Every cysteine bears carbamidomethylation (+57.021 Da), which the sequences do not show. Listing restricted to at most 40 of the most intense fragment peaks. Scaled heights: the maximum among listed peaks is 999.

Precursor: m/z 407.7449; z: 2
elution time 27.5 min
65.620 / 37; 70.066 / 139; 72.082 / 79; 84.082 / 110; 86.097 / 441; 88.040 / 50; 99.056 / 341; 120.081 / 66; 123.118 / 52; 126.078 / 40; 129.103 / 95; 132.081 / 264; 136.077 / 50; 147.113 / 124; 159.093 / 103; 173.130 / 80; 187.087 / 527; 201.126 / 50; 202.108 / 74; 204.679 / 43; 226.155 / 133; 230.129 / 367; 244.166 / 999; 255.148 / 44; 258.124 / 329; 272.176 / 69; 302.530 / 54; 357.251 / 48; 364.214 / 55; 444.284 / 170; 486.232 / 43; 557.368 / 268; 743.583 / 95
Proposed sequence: AWISLPK (secure, 99%)
Mass error: +0.5 ppm; Matched intensity: 64%; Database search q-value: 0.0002; Taxon: Toxoplasma gondii; Residues the ladder does not order: A1-W2
Assignments:
244.166: y_2
86.097: L/I immonium
230.129: a_2
258.124: b_2
557.368: y_5
444.284: y_4
70.066: P immonium
226.155: y_2-H2O
147.113: y_1
84.082: K-NH3 immonium
159.093: W immonium
129.103: y_1-H2O
173.130: int IS-CO
201.126: int IS
357.251: y_3

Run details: The biological material was derived from Toxoplasma gondii RH. Digested with trypsin. Spectra from Q Exactive HF, fragmentation method HCD.